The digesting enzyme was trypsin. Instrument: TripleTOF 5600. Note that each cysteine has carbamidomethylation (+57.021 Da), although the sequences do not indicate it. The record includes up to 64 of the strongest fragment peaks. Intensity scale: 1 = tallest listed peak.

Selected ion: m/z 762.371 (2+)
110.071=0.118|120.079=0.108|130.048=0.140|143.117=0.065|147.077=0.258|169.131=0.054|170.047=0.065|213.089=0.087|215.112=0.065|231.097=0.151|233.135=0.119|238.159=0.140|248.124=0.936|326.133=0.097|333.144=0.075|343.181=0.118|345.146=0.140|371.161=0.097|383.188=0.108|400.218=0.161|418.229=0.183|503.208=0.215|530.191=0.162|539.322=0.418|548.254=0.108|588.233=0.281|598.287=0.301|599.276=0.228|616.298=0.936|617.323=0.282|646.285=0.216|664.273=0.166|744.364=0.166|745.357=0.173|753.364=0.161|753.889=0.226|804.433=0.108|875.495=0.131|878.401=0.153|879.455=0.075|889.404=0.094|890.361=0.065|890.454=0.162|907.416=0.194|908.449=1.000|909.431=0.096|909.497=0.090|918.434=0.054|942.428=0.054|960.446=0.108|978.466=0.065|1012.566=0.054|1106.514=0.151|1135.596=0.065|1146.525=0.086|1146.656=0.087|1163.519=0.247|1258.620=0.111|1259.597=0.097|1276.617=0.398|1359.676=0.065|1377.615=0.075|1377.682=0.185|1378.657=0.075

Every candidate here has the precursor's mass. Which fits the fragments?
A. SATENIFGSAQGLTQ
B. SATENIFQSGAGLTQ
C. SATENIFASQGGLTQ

Chosen: A (SATENIFGSAQGLTQ). Matching b and y ions: 14 for A, 12 for B and 11 for C.

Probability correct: 99%
Fragment assignments: 908.45 = y(9) | 248.12 = y(2) | 616.30 = b(6) | 1276.62 = b(13) | 598.29 = b(6)-H2O | 617.32 = y(6) | 147.08 = y(1) | 1163.52 = b(12) | 599.28 = b(6)-NH3 | 503.21 = b(5) | 907.42 = b(9) | 1377.68 = b(14) | 418.23 = y(4) | 745.36 = b(7)-H2O | 744.36 = y(8)-NH3 | 890.45 = y(9)-H2O | 400.22 = y(4)-H2O | 753.36 = precursor-H2O++ | 1106.51 = b(11) | 231.10 = y(2)-NH3 | 130.05 = y(1)-NH3 | 1258.62 = b(13)-H2O | 120.08 = Imm-F | 960.45 = b(10)-H2O | 371.16 = b(4)-H2O | 1259.60 = b(13)-NH3 | 889.40 = b(9)-H2O | 1146.53 = b(12)-NH3 | 978.47 = b(10) | 1135.60 = y(11) | 1359.68 = b(14)-H2O